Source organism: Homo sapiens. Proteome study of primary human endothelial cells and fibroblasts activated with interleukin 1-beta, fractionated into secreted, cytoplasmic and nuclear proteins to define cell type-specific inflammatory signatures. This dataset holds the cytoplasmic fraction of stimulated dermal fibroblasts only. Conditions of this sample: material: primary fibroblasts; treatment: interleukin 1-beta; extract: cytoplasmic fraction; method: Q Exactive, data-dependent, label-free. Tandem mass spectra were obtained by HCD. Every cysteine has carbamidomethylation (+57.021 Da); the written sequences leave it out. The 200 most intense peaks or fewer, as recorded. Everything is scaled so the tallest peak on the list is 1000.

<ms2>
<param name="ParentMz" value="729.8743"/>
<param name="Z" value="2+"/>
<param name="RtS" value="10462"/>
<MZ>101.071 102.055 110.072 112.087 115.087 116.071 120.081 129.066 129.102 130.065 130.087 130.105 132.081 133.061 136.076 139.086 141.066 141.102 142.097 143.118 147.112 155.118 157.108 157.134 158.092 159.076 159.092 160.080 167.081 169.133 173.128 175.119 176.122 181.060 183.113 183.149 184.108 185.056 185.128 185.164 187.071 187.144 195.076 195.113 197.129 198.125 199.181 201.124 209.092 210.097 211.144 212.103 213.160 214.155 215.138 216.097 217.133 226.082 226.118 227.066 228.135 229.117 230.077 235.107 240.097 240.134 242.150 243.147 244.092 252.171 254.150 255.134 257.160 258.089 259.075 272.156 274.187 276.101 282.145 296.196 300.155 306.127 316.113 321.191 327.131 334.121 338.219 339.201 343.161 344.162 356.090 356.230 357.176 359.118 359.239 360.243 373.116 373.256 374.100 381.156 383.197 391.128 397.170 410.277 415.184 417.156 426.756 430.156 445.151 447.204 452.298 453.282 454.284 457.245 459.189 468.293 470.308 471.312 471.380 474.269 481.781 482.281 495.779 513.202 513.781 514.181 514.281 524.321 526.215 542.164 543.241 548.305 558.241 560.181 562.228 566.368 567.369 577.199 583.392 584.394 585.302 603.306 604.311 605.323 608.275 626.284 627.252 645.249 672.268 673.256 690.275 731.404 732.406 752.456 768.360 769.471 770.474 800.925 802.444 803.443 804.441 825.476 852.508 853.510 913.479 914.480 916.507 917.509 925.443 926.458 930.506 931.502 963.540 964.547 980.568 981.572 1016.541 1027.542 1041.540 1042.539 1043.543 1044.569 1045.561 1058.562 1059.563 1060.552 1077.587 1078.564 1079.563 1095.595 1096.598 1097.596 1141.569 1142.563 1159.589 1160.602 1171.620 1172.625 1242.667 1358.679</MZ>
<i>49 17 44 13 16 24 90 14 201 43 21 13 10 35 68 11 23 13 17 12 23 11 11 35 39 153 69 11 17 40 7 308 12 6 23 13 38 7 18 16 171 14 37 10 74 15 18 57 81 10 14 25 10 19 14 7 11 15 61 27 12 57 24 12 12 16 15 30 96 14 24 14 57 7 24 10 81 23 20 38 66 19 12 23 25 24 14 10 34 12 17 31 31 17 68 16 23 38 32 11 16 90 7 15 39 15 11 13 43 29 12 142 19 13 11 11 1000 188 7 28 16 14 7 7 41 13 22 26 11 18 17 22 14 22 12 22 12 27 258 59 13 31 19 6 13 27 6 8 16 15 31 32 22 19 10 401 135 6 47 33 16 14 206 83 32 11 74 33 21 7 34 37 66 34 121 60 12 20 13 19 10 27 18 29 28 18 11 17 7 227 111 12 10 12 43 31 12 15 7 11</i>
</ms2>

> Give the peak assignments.
- y1+ +R, 175.119
- y2+ +V, 274.187
- y3+ +V, 373.256
- y4+ +P, 470.308
- y5+ +L, 583.392
- y6+ +W, 769.471
- y7+ +M(+15.99), 916.507
- y8+ +Q, 1044.569
- y9+ +D, 1159.589
- b2+ +DA, 187.071
- b3+ +I, 300.155
- b4+ +D, 415.184
- b5+ +Q, 543.241
- b6+ +M(+15.99), 690.275
- y1-H2O+, 157.108
- y1-NH3+, 158.092
- y2-NH3+, 257.160
- y3-NH3+, 356.230
- y4-H2O+, 452.298
- y4-NH3+, 453.282
- y5-NH3+, 566.368
- y7-CH4SO+, 852.508
- y8-CH4SO+, 980.568
- y8-NH3+, 1027.542
- y9-CH4SO+, 1095.595
- y9-NH3+, 1142.563
- b3-H2O+, 282.145
- b4-H2O+, 397.170
- b5-NH3+, 526.215
- b6-H2O+, 672.268
- b6-NH3+, 673.256
- b8-CH4SO+, 925.443
- a2+, 159.076
- internal AI-CO, 157.134
- internal PV-CO, 169.133
- internal LP-CO, 183.149
- internal AI, 185.128
- internal PV, 197.129
- internal ID-CO, 201.124
- internal LP, 211.144
- internal DQ-CO, 216.097
- internal ID, 229.117
- internal DQ, 244.092
- internal QM(+15.99), 276.101
- internal PVV, 296.196
- internal M(+15.99)W-CO, 306.127
- internal M(+15.99)W, 334.121
- internal IDQ, 357.176
- internal DQM(+15.99), 391.128
- internal M(+15.99)WL, 447.204
- imm. Q, 101.071
- imm. R-NH3, 112.087
- imm. W, 159.092
- a2+ iso1, 160.080
- y1+ iso1, 176.122
- y4-NH3+ iso1, 454.284
- y4+ iso1, 471.312
- y5-NH3+ iso1, 567.369
- y5+ iso1, 584.394
- y6+ iso1, 770.474
- y7-CH4SO+ iso1, 853.510
- y7+ iso1, 917.509
- y8-CH4SO+ iso1, 981.572
- y9-CH4SO+ iso1, 1096.598
- y9-CH4SO+ iso2, 1097.596
- y9+ iso1, 1160.602

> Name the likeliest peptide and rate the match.
DAIDQM(+15.99)WLPVVR [99%]

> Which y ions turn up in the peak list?
y1, y2, y3, y4, y5, y6, y7, y8 and y9.